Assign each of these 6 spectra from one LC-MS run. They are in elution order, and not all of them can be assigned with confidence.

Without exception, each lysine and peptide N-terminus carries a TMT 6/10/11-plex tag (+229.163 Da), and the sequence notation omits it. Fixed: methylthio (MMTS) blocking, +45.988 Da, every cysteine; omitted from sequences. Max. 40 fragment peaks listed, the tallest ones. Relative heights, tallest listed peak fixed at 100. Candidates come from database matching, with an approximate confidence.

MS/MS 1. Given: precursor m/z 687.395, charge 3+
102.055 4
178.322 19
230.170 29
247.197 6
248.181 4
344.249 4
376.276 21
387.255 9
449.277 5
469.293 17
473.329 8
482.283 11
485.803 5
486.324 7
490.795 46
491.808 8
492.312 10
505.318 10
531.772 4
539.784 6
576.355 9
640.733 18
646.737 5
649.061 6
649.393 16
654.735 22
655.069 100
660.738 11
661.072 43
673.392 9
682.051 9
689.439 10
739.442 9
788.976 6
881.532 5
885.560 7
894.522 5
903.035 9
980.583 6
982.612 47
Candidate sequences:
  RVPSART(+79.97)PPVLAEK as its M+1 isotope (low)
  RVPS(+79.97)ARTPPVLAEK as its M+1 isotope (very low)
These differ only in where the modification sits.
Ions assigned (top candidate): immonium E 102.055; cleaved tag 230.170; y1 376.276; y7 2+ 491.808; y7 2+ isotope 492.312; y2 505.318; y3 576.355; y4 689.439; y6 885.560; y7 982.612

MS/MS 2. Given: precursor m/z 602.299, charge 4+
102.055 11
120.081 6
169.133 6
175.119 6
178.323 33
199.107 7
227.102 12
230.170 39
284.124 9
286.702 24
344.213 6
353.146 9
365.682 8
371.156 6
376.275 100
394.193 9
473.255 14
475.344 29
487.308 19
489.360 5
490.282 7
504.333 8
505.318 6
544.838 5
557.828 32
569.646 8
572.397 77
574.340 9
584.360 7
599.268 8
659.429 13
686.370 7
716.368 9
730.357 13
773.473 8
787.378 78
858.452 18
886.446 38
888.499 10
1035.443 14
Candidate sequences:
  NQ(+0.98)QEGVCPEGSIDNSPVK (high)
  N(+0.98)QQEGVCPEGSIDNSPVK (very low)
These differ only in where the modification sits.
Ions assigned (top candidate): immonium E 102.055; internal-PE-CO 199.107; internal-PE 227.102; cleaved tag 230.170; internal-PEG 284.124; y3 2+ 286.702; b1 344.213; internal-PEGS 371.156; y1 376.275; b2 473.255; y2 475.344; y3 572.397; internal-PEGSID 599.268; y4 659.429; y11 2+ 686.370; b4 730.357; y5 773.473; b5 787.378; a6 858.452; b6 886.446; y6 888.499; b7 1035.443

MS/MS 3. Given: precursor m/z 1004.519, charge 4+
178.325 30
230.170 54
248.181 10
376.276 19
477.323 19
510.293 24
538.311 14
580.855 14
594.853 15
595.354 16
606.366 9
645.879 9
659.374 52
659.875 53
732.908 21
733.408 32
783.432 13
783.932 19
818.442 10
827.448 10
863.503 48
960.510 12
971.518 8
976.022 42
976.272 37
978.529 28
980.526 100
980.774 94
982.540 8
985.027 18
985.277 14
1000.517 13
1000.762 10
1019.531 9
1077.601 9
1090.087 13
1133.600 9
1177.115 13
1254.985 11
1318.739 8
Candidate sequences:
  TKSENGLEFTSS(+79.97)GSANTETTKVN(+0.98)GSLETK (high)
Ions assigned: cleaved tag 230.170; y1 376.276; y2 477.323; b6 2+ 538.311; b7 2+ 594.853; b7 2+ isotope 595.354; y3 606.366; b8 2+ 659.374; b8 2+ isotope 659.875; b9 2+ 732.908; b9 2+ isotope 733.408; b10 2+ 783.432; b10 2+ isotope 783.932; b11-NH3 2+ 818.442; y6 863.503; y7-H2O 960.510; y7 978.529; y14-NH3 2+ 982.540; y8 1077.601; y17-NH3 2+ 1090.087

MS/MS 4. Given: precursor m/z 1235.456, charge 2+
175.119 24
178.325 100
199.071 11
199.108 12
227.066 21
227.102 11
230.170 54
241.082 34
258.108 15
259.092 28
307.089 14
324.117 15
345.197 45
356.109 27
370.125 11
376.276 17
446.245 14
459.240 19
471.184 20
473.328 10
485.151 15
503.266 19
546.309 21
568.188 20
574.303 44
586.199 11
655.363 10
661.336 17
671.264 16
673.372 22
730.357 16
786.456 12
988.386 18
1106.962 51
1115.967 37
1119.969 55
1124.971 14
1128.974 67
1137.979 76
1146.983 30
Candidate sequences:
  N(+0.98)T(+79.97)GAS(+79.97)SGATSEESTEAEFCR (moderate)
Ions assigned: y1 175.119; cleaved tag 230.170; y2-NH3 307.089; y2 324.117; b1 345.197; y3 471.184; y5 671.264; y8 988.386

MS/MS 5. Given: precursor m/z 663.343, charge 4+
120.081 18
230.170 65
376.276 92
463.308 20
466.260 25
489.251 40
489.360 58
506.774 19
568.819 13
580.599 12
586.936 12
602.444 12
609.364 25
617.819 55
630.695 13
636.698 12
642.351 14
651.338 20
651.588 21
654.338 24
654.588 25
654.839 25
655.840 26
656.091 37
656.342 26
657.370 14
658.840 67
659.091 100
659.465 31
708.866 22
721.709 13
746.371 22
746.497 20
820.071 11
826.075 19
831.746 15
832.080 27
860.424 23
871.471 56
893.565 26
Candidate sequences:
  SGDGKSEDAGELDFSGLLK, carrying a calcium ion in place of two protons (+37.947 Da) at an undetermined site (high)
Ions assigned: immonium F 120.081; cleaved tag 230.170; y1 376.276; b3 489.251; y2 489.360; y3 602.444; b8 2+ 617.819; precursor-H2O 4+ 658.840; precursor-NH3 4+ 659.091; y4 659.465; y11 2+ 708.866; b11 2+ 746.371; y5 746.497; y6 893.565

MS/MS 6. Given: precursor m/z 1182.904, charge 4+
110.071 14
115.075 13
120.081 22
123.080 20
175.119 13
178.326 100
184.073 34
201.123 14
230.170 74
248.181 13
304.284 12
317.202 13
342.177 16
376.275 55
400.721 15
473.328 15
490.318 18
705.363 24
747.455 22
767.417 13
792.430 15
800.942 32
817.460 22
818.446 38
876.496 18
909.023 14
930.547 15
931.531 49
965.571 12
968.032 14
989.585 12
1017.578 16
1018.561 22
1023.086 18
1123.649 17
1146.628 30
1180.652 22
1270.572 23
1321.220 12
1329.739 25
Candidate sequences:
  N(+0.98)SVSSLLSQLNNLLDQLGQLDTVDLNKLNEIEGSLNK as its M+1 isotope (high)
Ions assigned: internal-SL 201.123; cleaved tag 230.170; a1 317.202; internal-LNN 342.177; y1 376.275; y2 490.318; b5 705.363; y5 747.455; b6 818.446; y6 876.496; y12 2+ 909.023; b7 931.531; y13 2+ 965.571; y7 989.585; b8 1018.561; y14 2+ 1023.086; b9 1146.628; y17 2+ 1180.652; y20-NH3 2+ 1321.220; y20 2+ 1329.739

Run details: The sample was sourced from Mus musculus. The enzyme used for digestion was trypsin. Which instrument? Orbitrap Fusion Lumos.